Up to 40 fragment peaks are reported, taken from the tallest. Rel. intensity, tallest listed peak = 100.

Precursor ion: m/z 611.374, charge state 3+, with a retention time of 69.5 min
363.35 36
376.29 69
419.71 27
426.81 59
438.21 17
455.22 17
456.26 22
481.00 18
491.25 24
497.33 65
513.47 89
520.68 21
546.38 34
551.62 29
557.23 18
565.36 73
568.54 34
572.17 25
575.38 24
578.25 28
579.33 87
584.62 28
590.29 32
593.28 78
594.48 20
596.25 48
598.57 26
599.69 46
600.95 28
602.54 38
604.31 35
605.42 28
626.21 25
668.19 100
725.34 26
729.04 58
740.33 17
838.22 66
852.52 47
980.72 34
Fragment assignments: b4++ = 363.35; y1 = 376.29; b5++ = 419.71; y9+++ or y5++ = 426.81; b2-H2O = 438.21; b6++ = 455.22; b2 = 456.26; b7++ = 491.25; y2 = 513.47; b9++ = 604.31; y3 = 626.21; b4 = 725.34; b11++ = 729.04; y5 = 852.52; b7 = 980.72
First choice: (+229.16)-EPVK(+42.01)IAAPELHK(+229.16) - 99%
Theoretical neutral mass: 1831.0973 Da; Explained intensity: 37%; From protein: Proline-rich protein PRCC (PRCC, Q92733); Residues: 143-154; Protein's organism: Homo sapiens; Measured neutral mass: 1831.100 Da; Order not fixed by the main ion series: E1-P2, V3-K4, P8-E9

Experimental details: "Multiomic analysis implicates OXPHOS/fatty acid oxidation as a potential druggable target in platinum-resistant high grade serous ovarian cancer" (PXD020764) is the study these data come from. The sample comes from Homo sapiens. Paired high grade serous ovarian cancer cell lines taken from three patients before and after acquiring platinum resistance were treated with carboplatin (8 and 24 hours) or vehicle, in biological triplicate, and profiled by multiomics to find pathways linked to resistance. These runs are the acetylome of the cell lines, multiplexed as six TMT-10plex groups, each with a pooled bridge channel. Conditions of this sample: material: cells; health: high grade serous ovarian cancer; extract: acetyl-lysine peptide enrichment (acetylome); multiplexed conditions: cell line pairs (platinum-sensitive and resistant), carboplatin 8 h, 24 h or vehicle, plus bridge channel. Digestion enzyme: trypsin. Spectra were acquired by CID fragmentation; the instrument was Orbitrap Fusion. Expect fragment mass errors of up to 0.5 m/z.